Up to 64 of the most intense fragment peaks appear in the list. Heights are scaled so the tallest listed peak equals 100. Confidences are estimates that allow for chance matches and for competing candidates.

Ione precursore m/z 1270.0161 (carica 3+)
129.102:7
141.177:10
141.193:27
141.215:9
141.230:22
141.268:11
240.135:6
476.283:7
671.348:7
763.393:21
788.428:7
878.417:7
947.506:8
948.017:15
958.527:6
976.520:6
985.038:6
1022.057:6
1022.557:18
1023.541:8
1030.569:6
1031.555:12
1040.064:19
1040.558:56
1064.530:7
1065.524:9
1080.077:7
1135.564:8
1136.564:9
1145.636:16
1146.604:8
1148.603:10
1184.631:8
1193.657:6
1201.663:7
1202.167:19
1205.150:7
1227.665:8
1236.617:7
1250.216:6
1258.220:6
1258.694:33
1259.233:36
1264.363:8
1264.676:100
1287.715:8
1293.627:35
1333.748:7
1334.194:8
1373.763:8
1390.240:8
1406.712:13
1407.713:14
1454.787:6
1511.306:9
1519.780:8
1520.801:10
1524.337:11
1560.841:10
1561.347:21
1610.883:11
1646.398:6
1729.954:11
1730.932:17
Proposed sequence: EKFNAVVNKIQELHDKGQPILIGTASVDASETLSR
Reliability: 0.90
Also possible: none
Elemental formula: C166H275N47O55
Theoretical neutral mass: 3807.0167 Da
Precursor error: +2.6 ppm
Cleavages seen: 14 of 34
Protein's organism: Akkermansia muciniphila
Observed mass: 3807.026 Da
Order taken from the database: E1-V7, N8-K9, I10-D15, G17-Q18, P19-I20, S26-V27, A29-E31, T32-R35
Peak identities: y13 1293.627, y7 763.393, b18²⁺ 1040.064, y14 13C 1407.713, y14 1406.712, b18-NH3²⁺ 1031.555, y17 1729.954, y11 13C 1136.564, y15 1519.780, y11 1135.564, b16²⁺ 947.506, b19-NH3²⁺ 1080.077, y12 1236.617, y4 476.283, y10 1064.530, b6-H2O 671.348, y8 878.417, b21²⁺ 1201.663, b7 788.428, b22²⁺ 1258.220, y20²⁺ 1022.057, b2-H2O 240.135, b9 1030.569

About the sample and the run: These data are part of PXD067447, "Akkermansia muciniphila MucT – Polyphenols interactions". The specimen is from Akkermansia muciniphila ATCC BAA-835. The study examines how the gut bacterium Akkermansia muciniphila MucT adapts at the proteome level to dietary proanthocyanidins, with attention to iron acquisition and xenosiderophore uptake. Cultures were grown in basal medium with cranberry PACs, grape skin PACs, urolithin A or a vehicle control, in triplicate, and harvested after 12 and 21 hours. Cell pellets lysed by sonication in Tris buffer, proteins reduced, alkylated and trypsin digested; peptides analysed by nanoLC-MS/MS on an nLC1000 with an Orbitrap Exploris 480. Proteolysis: trypsin. Fragment spectra were generated by HCD and measured on Orbitrap Exploris 480.